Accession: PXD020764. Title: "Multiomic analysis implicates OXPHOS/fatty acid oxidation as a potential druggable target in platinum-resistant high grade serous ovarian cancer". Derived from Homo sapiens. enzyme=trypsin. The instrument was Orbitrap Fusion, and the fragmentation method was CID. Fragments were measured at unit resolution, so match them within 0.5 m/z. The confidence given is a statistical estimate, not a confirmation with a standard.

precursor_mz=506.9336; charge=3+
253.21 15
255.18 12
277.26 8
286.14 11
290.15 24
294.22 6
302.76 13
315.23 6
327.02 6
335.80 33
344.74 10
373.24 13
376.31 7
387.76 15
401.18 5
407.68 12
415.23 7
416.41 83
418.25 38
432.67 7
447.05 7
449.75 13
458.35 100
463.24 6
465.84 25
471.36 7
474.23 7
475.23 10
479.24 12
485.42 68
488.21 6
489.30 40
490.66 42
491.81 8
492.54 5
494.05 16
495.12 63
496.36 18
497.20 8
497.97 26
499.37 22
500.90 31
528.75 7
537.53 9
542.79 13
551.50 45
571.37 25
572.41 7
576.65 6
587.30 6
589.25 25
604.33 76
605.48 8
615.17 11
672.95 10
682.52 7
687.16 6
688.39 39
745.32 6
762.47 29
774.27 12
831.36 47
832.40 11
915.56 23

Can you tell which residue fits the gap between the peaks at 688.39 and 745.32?
Subtraction gives 56.93, which matches the residue mass of glycine (G) (57.02).

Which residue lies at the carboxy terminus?
Arginine (R).

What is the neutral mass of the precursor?
With 1.00728 as the proton mass, (m/z − 1.00728) × 3 = 1517.779 Da.

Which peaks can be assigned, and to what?
290.15 is y2 | 418.25 is y3 | 604.33 is y4 | 302.76 is y4^2 | 774.27 is y5 | 387.76 is y5^2 | 831.36 is y6 | 416.41 is y6^2 | 465.84 is y7^2 | 415.23 is b2 | 589.25 is b4 | 688.39 is b5 | 344.74 is b5^2 | 745.32 is b6 | 373.24 is b6^2 | 915.56 is b7 | 458.35 is b7^2 | 551.50 is b8^2 | 672.95 is b10^2 | 587.30 is y4-17 | 571.37 is b4-18 | 335.80 is b5-18^2 | 474.23 is a3 | 500.90 is precursor-18^3 | 572.41 is b4-18 iso1 | 605.48 is y4 iso1 | 832.40 is y6 iso1

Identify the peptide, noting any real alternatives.
[+229.1629]-ANSSVGK[+42.0106]WQDR
Assignment confidence: 0.99
Runners-up: none